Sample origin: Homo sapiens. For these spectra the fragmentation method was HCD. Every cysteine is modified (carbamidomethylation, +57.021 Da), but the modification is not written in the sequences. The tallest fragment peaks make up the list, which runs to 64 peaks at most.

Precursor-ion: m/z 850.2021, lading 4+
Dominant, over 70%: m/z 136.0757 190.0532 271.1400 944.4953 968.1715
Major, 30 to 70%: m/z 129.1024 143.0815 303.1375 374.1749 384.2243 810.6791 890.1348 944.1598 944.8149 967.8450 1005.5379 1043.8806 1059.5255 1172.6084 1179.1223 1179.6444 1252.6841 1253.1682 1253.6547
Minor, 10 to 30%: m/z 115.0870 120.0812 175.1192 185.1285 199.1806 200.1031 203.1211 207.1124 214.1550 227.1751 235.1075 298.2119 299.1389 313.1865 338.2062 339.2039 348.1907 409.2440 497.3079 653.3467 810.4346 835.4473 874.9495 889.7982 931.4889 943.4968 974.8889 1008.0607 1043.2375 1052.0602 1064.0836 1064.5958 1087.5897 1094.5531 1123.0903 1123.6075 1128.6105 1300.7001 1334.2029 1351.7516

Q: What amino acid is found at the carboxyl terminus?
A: R, arginine.

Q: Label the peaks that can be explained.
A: 115.0870 -> a2, 120.0812 -> imm. F, 136.0757 -> imm. Y, 143.0815 -> b2, 175.1192 -> y1, 185.1285 -> LA internal, 199.1806 -> LL-CO internal, 200.1031 -> AQ internal, 207.1124 -> AY-CO internal, 227.1751 -> LL internal, 235.1075 -> AY internal, 271.1400 -> b3, 298.2119 -> LLA internal, 313.1865 -> AQL internal, 348.1907 -> LAY internal, 384.2243 -> b4, 497.3079 -> b5, 653.3467 -> y5, 835.4473 -> y20+++, 889.7982 -> y21+++, 890.1348 -> y21+++ iso1, 943.4968 -> y15++, 944.1598 -> y22+++, 944.4953 -> y7, 967.8450 -> y23+++, 968.1715 -> y23+++ iso1, 1005.5379 -> y24+++, 1043.2375 -> y25+++, 1059.5255 -> y8, 1064.0836 -> y17++, 1128.6105 -> y18++, 1172.6084 -> y9, 1179.1223 -> y19++, 1252.6841 -> y20++, 1300.7001 -> y10, 1334.2029 -> y21++

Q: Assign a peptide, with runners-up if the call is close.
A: AAQLLAYYFTELKDDQVKKIDKYLYAMR
Match confidence: 99%
Not ruled out: none in contention

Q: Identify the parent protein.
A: Hexokinase-1 (HK1, P19367), residues 3 to 30.

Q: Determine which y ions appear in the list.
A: y1, y5, y7, y8, y9, y10, y15, y17, y18, y19, y20, y21, y22, y23, y24 and y25.

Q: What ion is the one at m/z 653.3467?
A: m/z 653.3467 represents y5, namely the last 5 residues (LYAMR), charge 1+.

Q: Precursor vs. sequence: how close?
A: Theoretical m/z 850.2021; mass error 0.0 ppm.